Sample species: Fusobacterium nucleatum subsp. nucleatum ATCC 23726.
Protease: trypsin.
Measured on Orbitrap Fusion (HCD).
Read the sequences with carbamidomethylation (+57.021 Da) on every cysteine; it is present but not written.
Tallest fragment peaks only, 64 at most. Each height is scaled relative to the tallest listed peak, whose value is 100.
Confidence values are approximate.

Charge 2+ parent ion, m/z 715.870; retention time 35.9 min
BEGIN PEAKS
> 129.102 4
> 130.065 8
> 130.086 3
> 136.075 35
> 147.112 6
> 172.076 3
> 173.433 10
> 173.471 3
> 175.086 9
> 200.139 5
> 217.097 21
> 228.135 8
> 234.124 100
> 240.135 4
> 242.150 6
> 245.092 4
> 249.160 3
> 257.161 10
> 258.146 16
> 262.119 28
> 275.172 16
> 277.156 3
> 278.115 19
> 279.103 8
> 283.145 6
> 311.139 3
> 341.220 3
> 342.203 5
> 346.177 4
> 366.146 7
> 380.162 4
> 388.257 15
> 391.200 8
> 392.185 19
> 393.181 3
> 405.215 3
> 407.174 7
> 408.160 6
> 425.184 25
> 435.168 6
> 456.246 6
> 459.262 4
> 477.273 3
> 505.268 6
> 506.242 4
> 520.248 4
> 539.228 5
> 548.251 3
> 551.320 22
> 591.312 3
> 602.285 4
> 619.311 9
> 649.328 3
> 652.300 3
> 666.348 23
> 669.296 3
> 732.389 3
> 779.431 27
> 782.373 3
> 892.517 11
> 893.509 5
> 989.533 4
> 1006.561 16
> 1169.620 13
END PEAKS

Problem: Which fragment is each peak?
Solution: 147.11: y1, 275.17: y2, 388.26: y3, 551.32: y4, 666.35: y5, 779.43: y6, 892.52: y7, 1006.56: y8, 1169.62: y9, 262.12: b2, 425.18: b3, 539.23: b4, 129.10: y1-H2O, 130.09: y1-NH3, 257.16: y2-H2O, 258.15: y2-NH3, 989.53: y8-NH3, 245.09: b2-NH3, 407.17: b3-H2O, 408.16: b3-NH3, 234.12: a2, 200.14: internal NI-CO, 228.14: internal NI, 242.15: internal LQ, 249.16: internal YL-CO, 277.16: internal YL, 278.12: internal YN, 283.15: internal FY-CO, 311.14: internal FY, 341.22: internal NII, 342.20: internal IID, 391.20: internal YNI, 392.19: internal IDY, 405.22: internal YLQ, 456.25: internal NIID, 505.27: internal IIDY, 136.08: immonium Y

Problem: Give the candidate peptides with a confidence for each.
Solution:
* NFYNIIDYLQK, 99%

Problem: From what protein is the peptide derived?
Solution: S-adenosylmethionine:tRNA ribosyltransferase-isomerase (queA, Q8R620), residues 52 to 62.